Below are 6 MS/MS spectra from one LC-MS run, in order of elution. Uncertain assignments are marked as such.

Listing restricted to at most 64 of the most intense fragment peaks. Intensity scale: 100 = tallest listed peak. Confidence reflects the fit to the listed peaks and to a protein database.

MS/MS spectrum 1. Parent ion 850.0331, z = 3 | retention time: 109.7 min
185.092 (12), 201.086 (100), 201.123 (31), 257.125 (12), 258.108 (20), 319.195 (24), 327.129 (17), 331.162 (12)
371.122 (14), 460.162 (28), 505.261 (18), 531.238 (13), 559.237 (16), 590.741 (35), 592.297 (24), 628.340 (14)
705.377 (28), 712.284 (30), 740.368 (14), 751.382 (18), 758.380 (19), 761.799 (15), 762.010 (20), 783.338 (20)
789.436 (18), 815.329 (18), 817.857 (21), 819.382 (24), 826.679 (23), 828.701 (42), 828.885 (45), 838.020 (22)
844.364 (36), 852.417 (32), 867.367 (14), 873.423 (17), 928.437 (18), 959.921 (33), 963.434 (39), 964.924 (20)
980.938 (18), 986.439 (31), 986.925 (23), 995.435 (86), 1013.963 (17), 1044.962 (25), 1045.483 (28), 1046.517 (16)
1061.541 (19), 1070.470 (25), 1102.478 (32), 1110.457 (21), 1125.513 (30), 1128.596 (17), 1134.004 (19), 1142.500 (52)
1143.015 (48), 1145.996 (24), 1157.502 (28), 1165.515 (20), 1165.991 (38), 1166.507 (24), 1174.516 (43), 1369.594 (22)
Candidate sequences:
* AEGSDVANAVLDGADC(cam)IM(ox)LSGETAK with a calcium ion in place of two protons (+37.947 Da) (unlocalised) (confidence 0.90)
Measured neutral mass: 2547.077 Da
Assigned peaks:
185.092 (12) [n/a], 201.086 (100) [b2], 201.123 (31) [y2-17], 257.125 (12) [internal ANA], 258.108 (20) [b3], 319.195 (24) [y3], 327.129 (17) [b4-18], 331.162 (12) [n/a]
371.122 (14) [n/a], 460.162 (28) [b5], 505.261 (18) [y5], 531.238 (13) [a6], 559.237 (16) [b6], 590.741 (35) [n/a], 592.297 (24) [y6], 628.340 (14) [n/a]
705.377 (28) [y7], 712.284 (30) [n/a], 740.368 (14) [n/a], 751.382 (18) [n/a], 758.380 (19) [n/a], 761.799 (15) [n/a], 762.010 (20) [n/a], 783.338 (20) [y23(3+)]
789.436 (18) [n/a], 815.329 (18) [n/a], 817.857 (21) [n/a], 819.382 (24) [n/a], 826.679 (23) [n/a], 828.701 (42) [parent-64(3+)], 828.885 (45) [n/a], 838.020 (22) [n/a]
844.364 (36) [parent-17(3+)], 852.417 (32) [y8], 867.367 (14) [y16(2+)], 873.423 (17) [n/a], 928.437 (18) [n/a], 959.921 (33) [y18(2+)], 963.434 (39) [y19-64(2+)], 964.924 (20) [n/a]
980.938 (18) [n/a], 986.439 (31) [y19-18(2+)], 986.925 (23) [y19-17(2+)], 995.435 (86) [y19(2+)], 1013.963 (17) [n/a], 1044.962 (25) [y20(2+)], 1045.483 (28) [n/a], 1046.517 (16) [n/a]
1061.541 (19) [n/a], 1070.470 (25) [n/a], 1102.478 (32) [y21(2+)], 1110.457 (21) [n/a], 1125.513 (30) [y10], 1128.596 (17) [n/a], 1134.004 (19) [n/a], 1142.500 (52) [y23-64(2+)]
1143.015 (48) [n/a], 1145.996 (24) [y22(2+)], 1157.502 (28) [n/a], 1165.515 (20) [y23-18(2+)], 1165.991 (38) [y23-17(2+)], 1166.507 (24) [n/a], 1174.516 (43) [y23(2+)], 1369.594 (22) [n/a]

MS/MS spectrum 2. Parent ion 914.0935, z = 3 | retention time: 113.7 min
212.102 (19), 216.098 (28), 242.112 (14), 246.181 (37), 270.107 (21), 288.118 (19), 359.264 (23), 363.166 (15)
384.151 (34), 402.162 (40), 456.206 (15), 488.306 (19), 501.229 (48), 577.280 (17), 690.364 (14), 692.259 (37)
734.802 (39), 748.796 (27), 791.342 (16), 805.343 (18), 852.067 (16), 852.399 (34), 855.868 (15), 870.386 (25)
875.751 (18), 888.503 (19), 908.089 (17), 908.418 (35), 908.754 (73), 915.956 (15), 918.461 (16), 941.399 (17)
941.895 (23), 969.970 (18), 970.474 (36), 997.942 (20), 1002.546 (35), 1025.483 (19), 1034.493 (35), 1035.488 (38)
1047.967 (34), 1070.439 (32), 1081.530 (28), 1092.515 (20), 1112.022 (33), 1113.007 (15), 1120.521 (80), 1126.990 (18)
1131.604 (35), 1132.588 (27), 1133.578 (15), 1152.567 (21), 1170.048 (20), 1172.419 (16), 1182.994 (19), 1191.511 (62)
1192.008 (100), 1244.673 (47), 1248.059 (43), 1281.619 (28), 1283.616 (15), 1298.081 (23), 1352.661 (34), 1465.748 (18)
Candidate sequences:
* DATNVGDEGGFAPNILENSEALELVK with a calcium ion in place of two protons (+37.947 Da) (unlocalised) (confidence 0.40)
* something else (confidence 0.60)
Measured neutral mass: 2739.259 Da
Assigned peaks:
212.102 (19) [n/a], 216.098 (28) [n/a], 242.112 (14) [n/a], 246.181 (37) [y2], 270.107 (21) [b3-18], 288.118 (19) [b3], 359.264 (23) [y3], 363.166 (15) [n/a]
384.151 (34) [b4-18], 402.162 (40) [b4], 456.206 (15) [n/a], 488.306 (19) [y4], 501.229 (48) [b5], 577.280 (17) [n/a], 690.364 (14) [n/a], 692.259 (37) [n/a]
734.802 (39) [n/a], 748.796 (27) [n/a], 791.342 (16) [n/a], 805.343 (18) [n/a], 852.067 (16) [y24(3+)], 852.399 (34) [y24(3+) 13C], 855.868 (15) [n/a], 870.386 (25) [n/a]
875.751 (18) [y25(3+)], 888.503 (19) [y8], 908.089 (17) [parent-18(3+)], 908.418 (35) [parent-17(3+)], 908.754 (73) [parent-17(3+) 13C], 915.956 (15) [n/a], 918.461 (16) [n/a], 941.399 (17) [n/a]
941.895 (23) [n/a], 969.970 (18) [n/a], 970.474 (36) [n/a], 997.942 (20) [n/a], 1002.546 (35) [y9], 1025.483 (19) [y19-18(2+)], 1034.493 (35) [y19(2+)], 1035.488 (38) [n/a]
1047.967 (34) [n/a], 1070.439 (32) [n/a], 1081.530 (28) [n/a], 1092.515 (20) [n/a], 1112.022 (33) [n/a], 1113.007 (15) [n/a], 1120.521 (80) [y21(2+)], 1126.990 (18) [n/a]
1131.604 (35) [n/a], 1132.588 (27) [n/a], 1133.578 (15) [n/a], 1152.567 (21) [n/a], 1170.048 (20) [y22(2+)], 1172.419 (16) [b12], 1182.994 (19) [n/a], 1191.511 (62) [n/a]
1192.008 (100) [n/a], 1244.673 (47) [y11], 1248.059 (43) [n/a], 1281.619 (28) [n/a], 1283.616 (15) [n/a], 1298.081 (23) [n/a], 1352.661 (34) [n/a], 1465.748 (18) [n/a]

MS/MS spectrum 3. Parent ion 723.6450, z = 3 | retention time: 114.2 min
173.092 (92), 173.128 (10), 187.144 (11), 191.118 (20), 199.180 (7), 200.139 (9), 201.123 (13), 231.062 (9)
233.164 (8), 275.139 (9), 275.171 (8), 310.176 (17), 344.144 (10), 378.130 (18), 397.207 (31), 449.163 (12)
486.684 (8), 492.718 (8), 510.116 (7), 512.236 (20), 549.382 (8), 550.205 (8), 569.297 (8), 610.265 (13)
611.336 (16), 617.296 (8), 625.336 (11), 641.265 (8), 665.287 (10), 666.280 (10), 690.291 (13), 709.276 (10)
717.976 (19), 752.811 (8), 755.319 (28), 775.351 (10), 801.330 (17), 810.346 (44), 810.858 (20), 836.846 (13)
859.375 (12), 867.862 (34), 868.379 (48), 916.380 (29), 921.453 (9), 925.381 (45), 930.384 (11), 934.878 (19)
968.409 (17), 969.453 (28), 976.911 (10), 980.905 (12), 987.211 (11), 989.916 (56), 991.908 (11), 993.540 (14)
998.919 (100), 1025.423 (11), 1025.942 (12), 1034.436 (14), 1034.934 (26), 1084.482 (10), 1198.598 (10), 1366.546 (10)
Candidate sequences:
* TAFDDAIAELDTLNEDSYK + a calcium ion in place of two protons (+37.947 Da) (site open) (confidence 0.90)
Measured neutral mass: 2167.913 Da
Assigned peaks:
173.092 (92) [b2], 173.128 (10) [n/a], 187.144 (11) [n/a], 191.118 (20) [n/a], 199.180 (7) [n/a], 200.139 (9) [n/a], 201.123 (13) [n/a], 231.062 (9) [internal DD]
233.164 (8) [n/a], 275.139 (9) [n/a], 275.171 (8) [n/a], 310.176 (17) [y2], 344.144 (10) [n/a], 378.130 (18) [internal FDD], 397.207 (31) [y3], 449.163 (12) [internal AFDD]
486.684 (8) [n/a], 492.718 (8) [n/a], 510.116 (7) [n/a], 512.236 (20) [y4], 549.382 (8) [n/a], 550.205 (8) [b5], 569.297 (8) [n/a], 610.265 (13) [n/a]
611.336 (16) [n/a], 617.296 (8) [n/a], 625.336 (11) [n/a], 641.265 (8) [n/a], 665.287 (10) [n/a], 666.280 (10) [y17(3+)], 690.291 (13) [n/a], 709.276 (10) [n/a]
717.976 (19) [parent-17(3+)], 752.811 (8) [n/a], 755.319 (28) [y6], 775.351 (10) [n/a], 801.330 (17) [n/a], 810.346 (44) [y14(2+)], 810.858 (20) [n/a], 836.846 (13) [n/a]
859.375 (12) [n/a], 867.862 (34) [y15(2+)], 868.379 (48) [n/a], 916.380 (29) [y16-18(2+)], 921.453 (9) [n/a], 925.381 (45) [y16(2+)], 930.384 (11) [n/a], 934.878 (19) [n/a]
968.409 (17) [n/a], 969.453 (28) [y8], 976.911 (10) [n/a], 980.905 (12) [n/a], 987.211 (11) [n/a], 989.916 (56) [y17-18(2+)], 991.908 (11) [n/a], 993.540 (14) [n/a]
998.919 (100) [y17(2+)], 1025.423 (11) [y18-18(2+)], 1025.942 (12) [n/a], 1034.436 (14) [y18(2+)], 1034.934 (26) [y18(2+) 13C], 1084.482 (10) [y9], 1198.598 (10) [n/a], 1366.546 (10) [n/a]

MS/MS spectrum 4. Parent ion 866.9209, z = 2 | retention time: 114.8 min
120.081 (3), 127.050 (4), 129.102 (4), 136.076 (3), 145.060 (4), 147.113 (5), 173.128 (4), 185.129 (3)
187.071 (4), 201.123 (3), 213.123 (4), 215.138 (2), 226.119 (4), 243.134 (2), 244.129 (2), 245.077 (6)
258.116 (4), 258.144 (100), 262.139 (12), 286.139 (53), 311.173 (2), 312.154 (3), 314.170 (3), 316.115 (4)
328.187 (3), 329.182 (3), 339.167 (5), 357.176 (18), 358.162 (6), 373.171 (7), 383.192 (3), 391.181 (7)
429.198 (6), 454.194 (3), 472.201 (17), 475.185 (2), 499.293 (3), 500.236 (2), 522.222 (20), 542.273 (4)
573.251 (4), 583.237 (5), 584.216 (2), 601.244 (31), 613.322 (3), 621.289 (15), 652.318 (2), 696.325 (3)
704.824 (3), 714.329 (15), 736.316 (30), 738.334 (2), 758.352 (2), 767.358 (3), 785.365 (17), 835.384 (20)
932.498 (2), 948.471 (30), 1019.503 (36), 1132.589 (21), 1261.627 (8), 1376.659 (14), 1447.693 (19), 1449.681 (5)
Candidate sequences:
* (cam)-DLADELALVDVMEDK (confidence 0.40)
* D(cam)LADELALVDVMEDK (confidence 0.25)
* something else (confidence 0.35)
The peaks do not settle the modification site.
Measured neutral mass: 1731.827 Da
Assigned peaks for the first candidate:
120.081 (3) [n/a], 127.050 (4) [n/a], 129.102 (4) [y1-18], 136.076 (3) [n/a], 145.060 (4) [a1], 147.113 (5) [y1], 173.128 (4) [n/a], 185.129 (3) [internal LA]
187.071 (4) [internal AD], 201.123 (3) [n/a], 213.123 (4) [n/a], 215.138 (2) [internal EL-28], 226.119 (4) [n/a], 243.134 (2) [internal EL], 244.129 (2) [y2-18], 245.077 (6) [internal DE]
258.116 (4) [n/a], 258.144 (100) [a2], 262.139 (12) [y2], 286.139 (53) [b2], 311.173 (2) [n/a], 312.154 (3) [n/a], 314.170 (3) [internal ELA], 316.115 (4) [internal ADE]
328.187 (3) [internal LVD], 329.182 (3) [a3], 339.167 (5) [b3-18], 357.176 (18) [b3], 358.162 (6) [internal DEL], 373.171 (7) [y3-18], 383.192 (3) [n/a], 391.181 (7) [y3]
429.198 (6) [internal LADE], 454.194 (3) [b4-18], 472.201 (17) [b4], 475.185 (2) [internal DVME], 499.293 (3) [n/a], 500.236 (2) [n/a], 522.222 (20) [y4], 542.273 (4) [n/a]
573.251 (4) [a5], 583.237 (5) [b5-18], 584.216 (2) [n/a], 601.244 (31) [b5], 613.322 (3) [n/a], 621.289 (15) [y5], 652.318 (2) [n/a], 696.325 (3) [b6-18]
704.824 (3) [n/a], 714.329 (15) [b6], 736.316 (30) [y6], 738.334 (2) [n/a], 758.352 (2) [n/a], 767.358 (3) [b7-18], 785.365 (17) [b7], 835.384 (20) [y7]
932.498 (2) [n/a], 948.471 (30) [y8], 1019.503 (36) [y9], 1132.589 (21) [y10], 1261.627 (8) [y11], 1376.659 (14) [y12], 1447.693 (19) [y13], 1449.681 (5) [n/a]

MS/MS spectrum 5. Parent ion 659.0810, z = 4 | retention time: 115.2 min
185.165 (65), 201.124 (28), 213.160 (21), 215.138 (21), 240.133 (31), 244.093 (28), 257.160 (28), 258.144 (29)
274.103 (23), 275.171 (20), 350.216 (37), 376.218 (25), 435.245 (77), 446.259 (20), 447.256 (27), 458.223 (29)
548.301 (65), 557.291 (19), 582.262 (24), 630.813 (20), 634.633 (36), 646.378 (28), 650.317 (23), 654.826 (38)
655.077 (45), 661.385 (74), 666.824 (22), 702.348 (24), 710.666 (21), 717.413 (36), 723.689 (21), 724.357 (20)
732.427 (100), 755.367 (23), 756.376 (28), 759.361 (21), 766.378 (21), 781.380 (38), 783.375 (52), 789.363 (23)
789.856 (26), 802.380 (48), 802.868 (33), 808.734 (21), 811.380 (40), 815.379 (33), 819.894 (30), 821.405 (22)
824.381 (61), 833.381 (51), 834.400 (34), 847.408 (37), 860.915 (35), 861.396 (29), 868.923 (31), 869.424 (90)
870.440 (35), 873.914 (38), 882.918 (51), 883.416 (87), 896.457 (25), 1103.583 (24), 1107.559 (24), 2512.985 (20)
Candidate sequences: no confident match
Measured neutral mass: 2632.295 Da

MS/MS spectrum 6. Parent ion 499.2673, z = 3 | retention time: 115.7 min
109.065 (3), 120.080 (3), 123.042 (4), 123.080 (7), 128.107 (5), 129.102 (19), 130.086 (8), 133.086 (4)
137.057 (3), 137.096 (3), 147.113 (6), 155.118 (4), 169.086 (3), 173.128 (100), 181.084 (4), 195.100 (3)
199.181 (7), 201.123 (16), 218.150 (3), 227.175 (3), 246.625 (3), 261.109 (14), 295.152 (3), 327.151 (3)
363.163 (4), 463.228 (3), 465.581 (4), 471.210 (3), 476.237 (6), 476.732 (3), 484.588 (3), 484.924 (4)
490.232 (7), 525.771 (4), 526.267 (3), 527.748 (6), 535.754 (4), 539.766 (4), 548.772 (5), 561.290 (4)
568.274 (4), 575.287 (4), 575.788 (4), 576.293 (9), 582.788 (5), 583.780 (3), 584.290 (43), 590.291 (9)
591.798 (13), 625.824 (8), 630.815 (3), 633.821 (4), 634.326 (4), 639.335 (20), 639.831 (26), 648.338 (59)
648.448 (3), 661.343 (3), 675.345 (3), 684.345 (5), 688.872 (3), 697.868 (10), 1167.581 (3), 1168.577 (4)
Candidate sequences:
* TVLIMELINNVAK and a calcium ion in place of two protons (+37.947 Da), position not fixed by the fragments (confidence 0.35)
* something else (confidence 0.65)
Measured neutral mass: 1494.780 Da
Assigned peaks:
109.065 (3) [n/a], 120.080 (3) [n/a], 123.042 (4) [n/a], 123.080 (7) [n/a], 128.107 (5) [n/a], 129.102 (19) [y1-18], 130.086 (8) [y1-17], 133.086 (4) [n/a]
137.057 (3) [n/a], 137.096 (3) [n/a], 147.113 (6) [y1], 155.118 (4) [n/a], 169.086 (3) [n/a], 173.128 (100) [a2], 181.084 (4) [n/a], 195.100 (3) [n/a]
199.181 (7) [internal LI-28], 201.123 (16) [b2], 218.150 (3) [y2], 227.175 (3) [internal LI], 246.625 (3) [n/a], 261.109 (14) [n/a], 295.152 (3) [n/a], 327.151 (3) [n/a]
363.163 (4) [n/a], 463.228 (3) [n/a], 465.581 (4) [y12(3+)], 471.210 (3) [n/a], 476.237 (6) [n/a], 476.732 (3) [n/a], 484.588 (3) [n/a], 484.924 (4) [n/a]
490.232 (7) [n/a], 525.771 (4) [n/a], 526.267 (3) [n/a], 527.748 (6) [n/a], 535.754 (4) [n/a], 539.766 (4) [n/a], 548.772 (5) [n/a], 561.290 (4) [n/a]
568.274 (4) [n/a], 575.287 (4) [n/a], 575.788 (4) [n/a], 576.293 (9) [n/a], 582.788 (5) [y10-18(2+)], 583.780 (3) [n/a], 584.290 (43) [n/a], 590.291 (9) [n/a]
591.798 (13) [y10(2+)], 625.824 (8) [n/a], 630.815 (3) [n/a], 633.821 (4) [n/a], 634.326 (4) [n/a], 639.335 (20) [y11-18(2+)], 639.831 (26) [y11-17(2+)], 648.338 (59) [y11(2+)]
648.448 (3) [n/a], 661.343 (3) [n/a], 675.345 (3) [n/a], 684.345 (5) [n/a], 688.872 (3) [y12-18(2+)], 697.868 (10) [y12(2+)], 1167.581 (3) [n/a], 1168.577 (4) [n/a]

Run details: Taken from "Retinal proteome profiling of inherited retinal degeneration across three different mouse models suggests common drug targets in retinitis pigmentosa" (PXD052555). The sample material stems from Mus musculus. Recorded for this sample: material: retina; genotype: wild type; health: healthy; time: postnatal day 38; setting: dark rearing to postnatal day 28, then cyclic light rearing for 9 days; sex: female. Digestion protease: trypsin. Instrument: Q Exactive, HCD.